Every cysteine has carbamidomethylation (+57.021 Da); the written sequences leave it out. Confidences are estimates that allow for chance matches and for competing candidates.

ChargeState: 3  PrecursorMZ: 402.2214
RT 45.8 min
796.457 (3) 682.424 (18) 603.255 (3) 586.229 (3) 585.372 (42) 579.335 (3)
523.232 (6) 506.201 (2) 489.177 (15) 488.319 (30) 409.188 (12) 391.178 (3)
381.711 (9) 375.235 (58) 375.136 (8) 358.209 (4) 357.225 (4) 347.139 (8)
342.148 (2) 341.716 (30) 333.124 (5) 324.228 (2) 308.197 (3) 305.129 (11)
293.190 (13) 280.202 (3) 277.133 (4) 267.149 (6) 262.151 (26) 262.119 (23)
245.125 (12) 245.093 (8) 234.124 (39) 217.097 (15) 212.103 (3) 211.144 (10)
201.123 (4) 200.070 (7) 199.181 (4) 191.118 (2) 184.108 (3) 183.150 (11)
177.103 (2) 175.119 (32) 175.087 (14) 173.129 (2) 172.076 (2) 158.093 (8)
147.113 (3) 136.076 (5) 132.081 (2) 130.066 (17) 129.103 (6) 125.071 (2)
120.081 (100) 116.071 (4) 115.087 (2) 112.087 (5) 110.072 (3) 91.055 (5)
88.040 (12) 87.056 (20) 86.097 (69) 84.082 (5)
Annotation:
mz,ion
86.097,imm L/I
87.056,a1
112.087,imm R-17
120.081,imm F
158.093,y1-17
173.129,internal IS-28
175.119,y1
183.150,internal PI-28
184.108,internal NP-28
201.123,internal IS
211.144,internal PI
212.103,internal NP
234.124,a2
245.093,b2-17
245.125,y2-17
262.119,b2
262.151,y2
293.190,y5(2+)
308.197,internal PPI
324.228,internal PII
341.716,y6(2+)
357.225,y3-18
358.209,y3-17
375.235,y3
391.178,b3-18
409.188,b3
488.319,y4
506.201,b4-17
523.232,b4
585.372,y5
603.255,b5-17
682.424,y6
Interpretation: NFFNPPIISR
Posterior probability: 0.99
Theoretical neutral mass: 1203.6400 Da; Error: +1.9 ppm; Bond coverage: 8 of 9; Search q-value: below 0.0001; From protein: Coagulation factor V (F5, O88783); Position in protein: 2149-2158; Organism: Mus musculus; Observed mass: 1203.642 Da; Order not fixed by the main ion series: N1-F2

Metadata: Organism: Mus musculus. The study asks how glucose availability shapes the cargo of extracellular vesicles released by gastric cancer cells. GAN-KP mouse gastric cancer cells were cultured in normal glucose, high glucose or long-term high glucose (a model of chronic diabetes), and EVs from the conditioned media were profiled by proteomics and transcriptomics. Conditions of this sample: strain: GAN-KP gastric cancer cells; material: extracellular vesicles from conditioned medium. Protein digestion was performed with trypsin. Acquisition instrument: Q Exactive.